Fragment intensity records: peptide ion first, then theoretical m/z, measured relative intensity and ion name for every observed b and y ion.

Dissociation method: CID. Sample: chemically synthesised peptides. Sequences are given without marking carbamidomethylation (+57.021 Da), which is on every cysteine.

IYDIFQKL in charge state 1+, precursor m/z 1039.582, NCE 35
388.26 16 y3
392.18 72 b3
505.27 23 b4
535.32 52 y4
648.41 57 y5
652.33 47 b5
763.43 54 y6
780.39 100 b6
908.49 48 b7
926.50 26 y7

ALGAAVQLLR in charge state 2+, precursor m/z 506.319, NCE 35
175.12 28 y1
185.13 20 b2
242.15 14 b3
288.20 21 y2
313.19 23 b4
314.71 4 y5++
350.23 2 y6++
384.22 34 b5
385.75 7 y7++
401.29 18 y3
414.26 24 y8++
470.80 10 y9++
483.29 35 b6
529.35 57 y4
611.35 11 b7
628.41 68 y5
699.45 67 y6
724.44 18 b8
770.49 9 y7
827.51 100 y8
837.52 59 b9
940.59 1 y9

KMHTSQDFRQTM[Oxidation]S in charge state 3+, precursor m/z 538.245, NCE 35
199.10 1 b3++
253.09 5 y2
354.13 3 y3
357.17 10 b6++
393.18 2 y6++
397.20 13 b3
414.69 26 b7++
482.19 22 y4
488.22 30 b8++
498.25 21 b4
558.24 8 y9++
566.27 5 b9++
585.28 2 b5
608.77 6 y10++
630.30 13 b10++
638.29 15 y5
677.30 8 y11++
680.82 68 b11++
742.82 11 y12++
754.34 100 b12++
785.36 4 y6
828.37 20 b7
900.39 5 y7
1028.45 1 y8
1216.53 1 y10

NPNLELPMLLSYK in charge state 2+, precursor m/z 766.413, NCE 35
310.18 5 y2
326.15 5 b3
397.21 11 y3
439.23 17 b4
482.78 2 y8++
510.29 7 y4
547.30 1 y9++
568.27 18 b5
623.38 6 y5
660.87 8 y11++
681.36 32 b6
709.39 72 y12++
754.42 11 y6
778.41 6 b7
851.47 100 y7
909.45 2 b8
964.55 53 y8
1022.53 4 b9
1093.60 93 y9
1135.62 15 b10
1206.68 45 y10
1222.65 3 b11
1320.72 10 y11
1385.71 6 b12
1417.78 1 y12

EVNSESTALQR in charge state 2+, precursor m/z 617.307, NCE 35
175.12 2 y1
229.12 4 b2
294.68 1 y5++
303.18 32 y2
338.19 1 y6++
343.16 5 b3
416.26 51 y3
430.19 3 b4
446.23 1 y8++
487.30 35 y4
503.25 22 y9++
552.79 2 y10++
559.24 16 b5
588.35 29 y5
646.27 4 b6
675.38 100 y6
747.32 3 b7
804.42 23 y7
818.35 6 b8
891.45 20 y8
931.44 7 b9
1005.50 27 y9
1059.50 5 b10
1104.56 1 y10

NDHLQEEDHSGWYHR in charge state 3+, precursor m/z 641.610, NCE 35
230.08 4 b2
238.12 1 y3++
312.18 7 y2
331.16 3 y4++
367.14 21 b3
369.16 5 b6++
403.19 7 y6++
471.72 62 y7++
475.24 20 y3
480.22 14 b4
529.23 33 y8++
559.73 100 b9++
593.75 28 y9++
603.24 71 b10++
608.28 12 b5
658.28 12 y10++
661.32 10 y4
718.34 44 y5
722.31 37 y11++
724.79 10 b12++
737.32 16 b6
778.85 91 y12++
805.37 63 y6
806.33 22 b13++
847.38 42 y13++
866.36 32 b7
874.86 26 b14++
904.89 6 y14++
942.43 11 y7
981.39 35 b8
1057.46 3 y8
1118.45 3 b9
1186.50 1 y9
1205.48 1 b10
1262.50 1 b11
1443.60 2 y11
1448.58 1 b12
1611.65 1 b13

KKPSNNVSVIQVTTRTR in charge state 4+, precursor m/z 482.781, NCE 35
129.10 1 b2++
144.76 1 y3+++
147.77 1 b4+++
175.12 2 y1
178.44 1 y4+++
212.13 1 y5+++
221.14 1 b4++
245.15 1 y6+++
257.20 1 b2
267.16 1 y4++
276.17 1 y2
278.17 1 b5++
318.85 2 b9+++
325.53 2 y8+++
335.19 2 b6++
354.25 6 b3
384.72 18 b7++
387.56 2 y10+++
399.23 1 b11+++
420.59 1 y11+++
428.24 6 b8++
431.25 6 y7++
432.25 2 b12+++
432.27 2 y3
441.28 3 b4
477.77 1 b9++
487.79 9 y8++
525.63 1 y14+++
533.32 1 y4
534.31 1 b10++
537.32 22 y9++
555.32 2 b5
557.98 6 y15+++
580.84 100 y10++
585.34 1 b16+++
598.34 1 b11++
630.38 11 y11++
634.36 1 y5
669.37 2 b6
687.40 2 y12++
698.40 1 b13++
733.43 1 y6
744.42 1 y13++
748.93 1 b14++
768.44 1 b7
787.93 1 y14++
836.46 2 y15++
855.47 1 b8
861.49 1 y7
877.50 1 b16++
900.51 1 y16++
954.54 1 b9
974.57 1 y8

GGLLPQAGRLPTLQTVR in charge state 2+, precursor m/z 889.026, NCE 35
274.19 3 y2
341.22 4 b4
375.24 7 y3
438.27 1 b5
464.28 3 y8++
482.29 2 b10++
503.29 9 y4
542.34 4 y9++
566.33 7 b6
570.85 1 y10++
581.34 8 b12++
606.36 12 y11++
616.38 7 y5
637.37 7 b7
670.39 3 y12++
694.39 8 b8
717.43 7 y6
718.92 44 y13++
752.44 7 b15++
775.46 16 y14++
814.48 84 y7
832.00 4 y15++
850.49 38 b9
860.52 100 y16++
927.56 46 y8
963.57 29 b10
1083.66 2 y9
1140.68 6 y10
1161.67 8 b12
1211.72 6 y11
1274.76 19 b13
1339.78 3 y12
1402.82 30 b14
1436.83 4 y13
1503.86 7 b15
1549.92 1 y14
1602.93 38 b16

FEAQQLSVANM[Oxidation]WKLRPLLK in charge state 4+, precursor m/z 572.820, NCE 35
187.14 1 y3++
209.48 1 y5+++
247.18 1 y6+++
260.20 1 y2
277.12 26 b2
289.88 1 y7+++
348.16 5 b3
351.90 1 y8+++
370.26 1 y6++
373.28 1 y3
434.31 1 y7++
438.93 3 y10+++
462.61 2 y11+++
470.33 2 y4
476.21 4 b4
495.63 9 y12+++
524.64 18 y13+++
527.35 5 y8++
562.34 13 y14+++
600.87 1 y9++
604.27 18 b5
605.02 17 y15+++
639.33 2 b16+++
657.89 11 y10++
671.39 1 y17+++
693.41 52 y11++
714.72 45 b18+++
717.36 8 b6
739.52 1 y6
742.94 35 y12++
775.38 1 b13++
786.46 100 y13++
804.39 3 b7
831.92 1 b14++
867.61 1 y7
903.46 1 b8
958.50 1 b16++
974.49 1 b9
1071.10 1 y18++
1088.54 1 b10
1385.81 1 y11

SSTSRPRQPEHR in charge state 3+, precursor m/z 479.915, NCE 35
175.07 27 b2
175.12 27 y1
221.11 1 y3++
260.13 1 b5++
269.64 1 y4++
276.12 2 b3
312.18 45 y2
363.15 1 b4
386.71 20 b7++
411.72 2 y6++
441.22 4 y3
450.74 18 b8++
460.25 67 y7++
499.26 5 b9++
519.25 8 b5
538.27 15 y4
538.30 15 y8++
563.78 75 b10++
616.30 3 b6
632.31 100 b11++
632.34 100 y10++
666.33 8 y5
675.85 2 y11++
772.41 1 b7
822.43 1 y6
919.49 1 y7

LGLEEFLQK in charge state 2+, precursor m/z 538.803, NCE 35
147.11 1 y1
171.11 8 b2
268.17 1 y4++
275.17 12 y2
284.20 15 b3
332.69 1 y5++
388.26 18 y3
397.21 1 y6++
413.24 20 b4
482.26 4 y8++
542.28 7 b5
664.37 83 y5
689.35 11 b6
793.41 100 y6
802.43 15 b7
906.49 36 y7
930.49 25 b8
963.51 50 y8

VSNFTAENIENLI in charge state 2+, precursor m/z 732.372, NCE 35
245.19 6 y2
301.15 3 b3
359.23 11 y3
448.22 16 b4
488.27 27 y4
549.27 15 b5
601.36 72 y5
620.30 33 b6
715.40 100 y6
749.35 21 b7
844.44 38 y7
863.39 19 b8
915.48 22 y8
976.47 44 b9
1016.53 23 y9
1105.52 25 b10
1163.59 4 y10
1219.56 52 b11
1332.64 11 b12
1364.67 1 y12

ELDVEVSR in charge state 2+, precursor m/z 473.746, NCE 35
175.12 3 y1
243.13 4 b2
262.15 55 y2
295.17 1 y5++
352.68 5 y6++
358.16 1 b3
361.22 39 y3
409.22 1 y7++
457.23 3 b4
490.26 100 y4
586.27 1 b5
589.33 8 y5
685.34 1 b6
704.36 16 y6
772.37 1 b7
817.44 1 y7